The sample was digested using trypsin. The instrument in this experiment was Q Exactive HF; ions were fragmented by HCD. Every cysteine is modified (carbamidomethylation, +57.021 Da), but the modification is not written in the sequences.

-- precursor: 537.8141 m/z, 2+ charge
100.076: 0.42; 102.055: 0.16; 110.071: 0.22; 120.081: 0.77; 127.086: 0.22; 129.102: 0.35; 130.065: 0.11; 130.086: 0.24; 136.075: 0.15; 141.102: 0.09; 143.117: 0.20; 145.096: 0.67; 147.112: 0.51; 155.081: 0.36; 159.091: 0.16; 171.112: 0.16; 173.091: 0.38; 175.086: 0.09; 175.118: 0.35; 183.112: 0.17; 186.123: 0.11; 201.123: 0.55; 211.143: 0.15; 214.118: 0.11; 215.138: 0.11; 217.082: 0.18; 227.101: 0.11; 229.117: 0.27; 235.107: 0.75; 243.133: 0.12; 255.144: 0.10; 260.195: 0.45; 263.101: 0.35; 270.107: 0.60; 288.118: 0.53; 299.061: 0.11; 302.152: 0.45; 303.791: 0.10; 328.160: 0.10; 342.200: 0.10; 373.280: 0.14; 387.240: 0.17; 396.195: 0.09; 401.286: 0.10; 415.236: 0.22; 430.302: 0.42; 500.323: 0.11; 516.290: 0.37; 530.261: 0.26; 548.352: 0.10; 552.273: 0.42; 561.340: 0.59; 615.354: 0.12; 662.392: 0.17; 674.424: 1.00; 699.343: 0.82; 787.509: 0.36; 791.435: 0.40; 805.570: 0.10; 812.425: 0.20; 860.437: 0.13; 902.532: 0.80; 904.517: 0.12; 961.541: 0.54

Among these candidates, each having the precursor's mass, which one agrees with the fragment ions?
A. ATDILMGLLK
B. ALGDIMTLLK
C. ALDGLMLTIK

Select A (ATDILMGLLK). Matches (b and y ions) = 10 for A, 3 for B and 2 for C.

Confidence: 99%
What each peak is:
y1-18	129.102
y1-17	130.086
a2	145.096
y1	147.112
b2-18	155.081
b2	173.091
y2	260.195
b3-18	270.107
b3	288.118
internal LMG	302.152
internal DIL	342.200
y3	373.280
internal ILMG	415.236
y4	430.302
y5	561.340
y6	674.424
y7	787.509
y8	902.532